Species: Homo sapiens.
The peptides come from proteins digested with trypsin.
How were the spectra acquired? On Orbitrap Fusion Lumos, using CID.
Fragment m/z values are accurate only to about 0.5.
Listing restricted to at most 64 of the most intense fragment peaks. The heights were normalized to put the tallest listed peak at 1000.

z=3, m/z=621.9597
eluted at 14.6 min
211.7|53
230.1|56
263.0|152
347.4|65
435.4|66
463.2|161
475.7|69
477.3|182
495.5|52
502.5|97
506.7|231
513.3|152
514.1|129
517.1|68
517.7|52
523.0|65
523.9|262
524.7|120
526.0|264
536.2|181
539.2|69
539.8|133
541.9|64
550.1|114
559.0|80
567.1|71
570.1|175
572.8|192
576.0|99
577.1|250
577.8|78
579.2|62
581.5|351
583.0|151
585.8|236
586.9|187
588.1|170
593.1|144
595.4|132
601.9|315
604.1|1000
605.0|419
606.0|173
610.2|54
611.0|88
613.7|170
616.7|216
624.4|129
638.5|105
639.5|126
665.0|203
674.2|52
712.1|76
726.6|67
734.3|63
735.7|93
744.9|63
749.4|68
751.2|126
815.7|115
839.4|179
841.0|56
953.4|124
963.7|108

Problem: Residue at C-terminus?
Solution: Lysine, symbol K.

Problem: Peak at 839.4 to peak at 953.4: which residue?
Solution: A difference of 114.0 is observed; it matches asparagine (N), residue mass 114.0.

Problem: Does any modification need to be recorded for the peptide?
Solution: Yes, modified as follows: carbamidomethylation on C10, carbamidomethylation on C13 and a TMT 6/10/11-plex tag on K14.

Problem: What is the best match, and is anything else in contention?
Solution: {"THGQSQSINC(cam)NTC(cam)K(tmt)": 0.98}

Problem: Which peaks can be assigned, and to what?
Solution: 665.0 is b(12)++, 477.3 is b(9)++, 536.2 is y(2), 839.4 is b(8), 570.1 is y(7)++, 513.3 is y(6)++, 751.2 is y(4), 953.4 is b(9), 744.9 is b(13)++, 734.3 is y(4)-NH3